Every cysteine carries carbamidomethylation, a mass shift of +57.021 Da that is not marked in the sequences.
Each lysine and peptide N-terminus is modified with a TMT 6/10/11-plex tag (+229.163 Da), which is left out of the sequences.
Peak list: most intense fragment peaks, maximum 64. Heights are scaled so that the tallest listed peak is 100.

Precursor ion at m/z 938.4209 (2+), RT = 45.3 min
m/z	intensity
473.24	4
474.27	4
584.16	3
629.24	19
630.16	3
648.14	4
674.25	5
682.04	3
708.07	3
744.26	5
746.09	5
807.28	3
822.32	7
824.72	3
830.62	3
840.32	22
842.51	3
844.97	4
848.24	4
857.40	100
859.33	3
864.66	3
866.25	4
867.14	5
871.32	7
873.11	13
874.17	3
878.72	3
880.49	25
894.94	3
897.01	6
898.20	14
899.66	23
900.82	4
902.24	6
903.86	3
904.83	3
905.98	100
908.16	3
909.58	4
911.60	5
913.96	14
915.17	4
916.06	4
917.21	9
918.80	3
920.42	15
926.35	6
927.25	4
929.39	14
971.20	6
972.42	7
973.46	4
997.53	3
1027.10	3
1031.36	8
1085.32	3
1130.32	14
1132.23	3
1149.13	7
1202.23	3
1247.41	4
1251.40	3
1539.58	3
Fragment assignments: 629.24 = y(5) | 744.26 = y(6) +D | 1031.36 = y(9) +SAE | 1130.32 = y(10) +V | 746.09 = b(4) | 1132.23 = b(8) | 1247.41 = b(9) +D | 926.35 = y(8)-H2O | 648.14 = b(4)-H3PO4 | 929.39 = parent-H2O^2 | 630.16 = y(5) M+1
Matches:
- S[Phospho]M[Oxidation]SDVSAEDVQNLR | 45%
- SM[Oxidation]S[Phospho]DVSAEDVQNLR | 45%
Taxon: Mus musculus
Observed mass: 1874.827 Da

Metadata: The sample was prepared from Mus musculus. Conditions of this sample: strain: Collaborative Cross strains (mixed in multiplex); material: liver; treatment: fasted 6 hours; extract: Fe-NTA phosphopeptide enrichment; multiplexed samples: male and female mice of 58 Collaborative Cross strains plus pooled reference. Protein cleavage by trypsin. Fragmentation mode: CID. MS2 resolution: low (0.5 m/z tolerance).